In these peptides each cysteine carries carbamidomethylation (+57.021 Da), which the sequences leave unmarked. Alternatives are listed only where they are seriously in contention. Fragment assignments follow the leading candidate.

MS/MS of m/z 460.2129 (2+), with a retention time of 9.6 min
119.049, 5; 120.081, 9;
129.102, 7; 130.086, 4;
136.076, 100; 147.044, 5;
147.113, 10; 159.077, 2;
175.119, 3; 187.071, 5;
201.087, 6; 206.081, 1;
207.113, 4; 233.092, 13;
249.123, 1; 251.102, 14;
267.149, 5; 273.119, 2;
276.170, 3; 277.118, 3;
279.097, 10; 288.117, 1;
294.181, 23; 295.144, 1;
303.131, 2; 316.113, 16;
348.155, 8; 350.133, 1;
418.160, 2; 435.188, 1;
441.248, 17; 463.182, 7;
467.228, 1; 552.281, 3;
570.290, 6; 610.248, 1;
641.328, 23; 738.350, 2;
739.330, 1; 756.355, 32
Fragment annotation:
ion	m/z
y1+ +K	147.113
y2+ +F	294.181
y3+ +F	441.248
y4+ +E	570.290
y5+ +A	641.328
y6+ +D	756.355
b2+ +YD	279.097
b3+ +A	350.133
y1-H2O+	129.102
y1-NH3+	130.086
y2-H2O+	276.170
y4-H2O+	552.281
y6-H2O+	738.350
y6-NH3+	739.330
a2+	251.102
internal-DA-CO	159.077
internal-DA	187.071
internal-AE	201.087
internal-EF-CO	249.123
internal-FF-CO	267.149
internal-EF	277.118
internal-FF	295.144
internal-DAE	316.113
internal-AEF	348.155
internal-DAEF	463.182
immonium F	120.081
immonium Y	136.076
Top candidate: YDAEFFK
Posterior probability: 99%
PTMs: none
Error: -1.2 ppm
Share of listed intensity explained: 88%
Cleavages seen: 6 of 6
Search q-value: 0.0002
Residues whose order the peaks leave open: none

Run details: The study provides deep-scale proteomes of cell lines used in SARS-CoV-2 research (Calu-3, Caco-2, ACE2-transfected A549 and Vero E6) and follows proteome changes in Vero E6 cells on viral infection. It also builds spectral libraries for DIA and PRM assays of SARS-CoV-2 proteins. Proteins were proteolysed with trypsin. The spectra were recorded on Orbitrap Fusion Lumos.